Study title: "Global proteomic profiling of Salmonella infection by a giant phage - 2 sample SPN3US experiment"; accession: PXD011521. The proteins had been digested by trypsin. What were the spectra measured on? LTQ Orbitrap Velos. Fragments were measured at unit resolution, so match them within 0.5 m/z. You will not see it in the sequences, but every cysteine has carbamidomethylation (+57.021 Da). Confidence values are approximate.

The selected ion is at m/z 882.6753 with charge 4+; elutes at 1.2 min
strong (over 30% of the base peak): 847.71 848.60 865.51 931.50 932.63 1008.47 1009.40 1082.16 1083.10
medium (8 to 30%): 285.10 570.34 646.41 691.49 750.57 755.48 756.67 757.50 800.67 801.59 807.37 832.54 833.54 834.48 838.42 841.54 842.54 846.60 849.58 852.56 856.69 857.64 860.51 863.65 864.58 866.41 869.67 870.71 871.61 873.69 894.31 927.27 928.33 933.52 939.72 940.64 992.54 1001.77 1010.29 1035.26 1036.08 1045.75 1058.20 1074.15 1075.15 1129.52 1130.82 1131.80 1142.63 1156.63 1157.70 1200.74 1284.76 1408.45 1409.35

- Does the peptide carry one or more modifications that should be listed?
  No, nothing to report.

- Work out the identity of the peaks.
  992.54 = y8; 1129.52 = y9 +H; 894.31 = y15^2; 1008.47 = y17^2 +ID; 1074.15 = y18^2 +M; 1142.63 = y19^2 +H; 1408.45 = y24^2; 1082.16 = y29^3; 285.10 = b2 +HF; 691.49 = b13^2; 800.67 = b22^3; 1045.75 = b28^3; 927.27 = b25^3 or b17^2

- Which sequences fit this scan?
  HFAATGKPLFSSHMIDLSEESLHENIEICSK (0.99)